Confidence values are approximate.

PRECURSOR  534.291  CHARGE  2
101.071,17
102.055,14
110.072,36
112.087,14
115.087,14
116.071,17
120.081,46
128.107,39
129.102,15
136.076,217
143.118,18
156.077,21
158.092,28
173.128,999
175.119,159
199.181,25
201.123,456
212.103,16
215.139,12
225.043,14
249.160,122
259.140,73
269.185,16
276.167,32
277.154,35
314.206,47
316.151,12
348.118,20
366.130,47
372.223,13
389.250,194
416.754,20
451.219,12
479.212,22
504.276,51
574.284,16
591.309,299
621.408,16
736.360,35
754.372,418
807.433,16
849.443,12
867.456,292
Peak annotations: y1 +R at 175.119, y2 +T at 276.167, y3 +I at 389.250, y4 +D at 504.276, y5 +S at 591.309, y6 +Y at 754.372, y7 +L at 867.456, b2 +SL at 201.123, b3 +L at 314.206, y1-17 at 158.092, y2-17 at 259.140, y3-17 at 372.223, y5-17 at 574.284, y6-18 at 736.360, y7-18 at 849.443, a2 at 173.128, int(IT) at 215.139, int(LY-28) at 249.160, int(LY) at 277.154, int(SDI) at 316.151, int(YSD-18) at 348.118, int(YSD) at 366.130, int(LYSD) at 479.212, immonium R-17 at 112.087, immonium Y at 136.076
Candidate: SLLYSDITR (almost certain)
Elemental formula: C47H78N12O16 | Calculated mass: 1066.5659 Da | Bonds covered: 7 of 8 | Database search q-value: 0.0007 | Precursor neutral mass: 1066.567 Da | Residues whose order the peaks leave open: S1-L2

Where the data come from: Source organism: Synechococcus elongatus PCC 7942 = FACHB-805. Sample details: strain: PCC 7942; material: isolated thylakoid membranes; genotype: wild type; medium: BG11; treatment: growth light (40 µmol photons m-2 s-1); time: 14 days. Enzymatic digestion was performed using trypsin. MS used: Q Exactive.